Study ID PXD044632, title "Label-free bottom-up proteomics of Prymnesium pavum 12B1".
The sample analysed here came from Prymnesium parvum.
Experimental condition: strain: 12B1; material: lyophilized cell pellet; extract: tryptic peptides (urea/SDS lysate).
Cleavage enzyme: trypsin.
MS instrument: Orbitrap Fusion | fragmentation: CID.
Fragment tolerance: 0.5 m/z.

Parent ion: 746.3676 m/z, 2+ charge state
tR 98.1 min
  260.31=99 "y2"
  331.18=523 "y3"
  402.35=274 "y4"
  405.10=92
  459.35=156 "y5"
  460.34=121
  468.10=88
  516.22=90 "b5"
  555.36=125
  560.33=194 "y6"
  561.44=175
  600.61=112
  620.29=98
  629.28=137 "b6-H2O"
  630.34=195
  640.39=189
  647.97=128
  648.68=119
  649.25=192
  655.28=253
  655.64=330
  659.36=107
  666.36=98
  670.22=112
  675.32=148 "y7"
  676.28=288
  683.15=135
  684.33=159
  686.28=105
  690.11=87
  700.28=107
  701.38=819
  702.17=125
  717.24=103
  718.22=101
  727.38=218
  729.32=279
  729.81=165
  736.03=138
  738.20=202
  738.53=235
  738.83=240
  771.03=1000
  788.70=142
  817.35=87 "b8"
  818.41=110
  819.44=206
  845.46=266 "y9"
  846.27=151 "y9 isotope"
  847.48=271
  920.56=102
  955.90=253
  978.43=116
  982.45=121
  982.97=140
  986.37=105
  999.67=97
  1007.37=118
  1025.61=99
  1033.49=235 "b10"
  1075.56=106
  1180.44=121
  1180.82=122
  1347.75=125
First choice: DVVDSMVADTGAALK (confidence 0.98)
Modifications: none
Matched intensity: 20%
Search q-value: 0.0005
Species: Prymnesium parvum
Order not shown by the fragments: D1-S5, V7-A8, L14-K15